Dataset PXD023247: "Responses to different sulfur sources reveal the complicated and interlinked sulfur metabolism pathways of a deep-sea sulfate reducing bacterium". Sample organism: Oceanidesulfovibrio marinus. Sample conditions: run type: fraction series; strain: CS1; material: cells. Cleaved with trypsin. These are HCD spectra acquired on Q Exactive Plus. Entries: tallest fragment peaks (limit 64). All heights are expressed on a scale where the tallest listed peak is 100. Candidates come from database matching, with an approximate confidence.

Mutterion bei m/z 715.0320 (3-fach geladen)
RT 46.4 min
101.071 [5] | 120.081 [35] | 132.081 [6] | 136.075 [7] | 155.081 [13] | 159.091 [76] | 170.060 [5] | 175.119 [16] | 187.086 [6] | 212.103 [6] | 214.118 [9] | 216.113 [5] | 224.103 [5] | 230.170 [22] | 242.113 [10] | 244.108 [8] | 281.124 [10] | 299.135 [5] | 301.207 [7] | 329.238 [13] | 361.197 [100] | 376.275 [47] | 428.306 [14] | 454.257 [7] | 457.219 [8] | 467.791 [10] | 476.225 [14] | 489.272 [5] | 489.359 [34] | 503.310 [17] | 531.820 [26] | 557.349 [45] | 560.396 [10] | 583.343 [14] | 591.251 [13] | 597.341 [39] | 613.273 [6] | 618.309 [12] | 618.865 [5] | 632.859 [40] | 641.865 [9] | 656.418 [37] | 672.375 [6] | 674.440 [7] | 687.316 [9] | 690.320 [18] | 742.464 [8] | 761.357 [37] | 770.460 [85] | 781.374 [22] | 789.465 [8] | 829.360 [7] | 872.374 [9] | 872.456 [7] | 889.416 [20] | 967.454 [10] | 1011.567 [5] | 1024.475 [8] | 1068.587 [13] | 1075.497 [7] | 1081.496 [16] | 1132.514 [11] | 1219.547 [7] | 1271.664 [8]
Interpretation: (tmt)-VVEVNPGSGWQAVDDWR 99%
Mods: a TMT 6/10/11-plex tag on the N-terminus | Chemical formula: C93[13C]4H144N25[15N]O29 | Monoisotopic mass: 2142.0697 Da | Explained intensity: 58% | Bond coverage: 15 of 16 | Protein's organism: Oceanidesulfovibrio marinus | Precursor neutral mass: 2142.074 Da
Matched peaks:
immonium Q	101.071
internal PG	155.081
immonium W	159.091
y1	175.119
internal NP	212.103
internal VN	214.118
internal GW-CO	216.113
internal PGS-H2O	224.103
whole tag	230.170
internal PGS	242.113
internal GW	244.108
internal PGSG	299.135
b1	329.238
y2	361.197
b2	428.306
y3	476.225
b3	557.349
y4	591.251
internal PGSGWQ	613.273
b4	656.418
y12(2+)	687.316
y5	690.320
a5	742.464
y6	761.357
b5	770.460
y7	889.416
b8	1011.567
b9	1068.587
y8	1075.497
y9	1132.514
y10	1219.547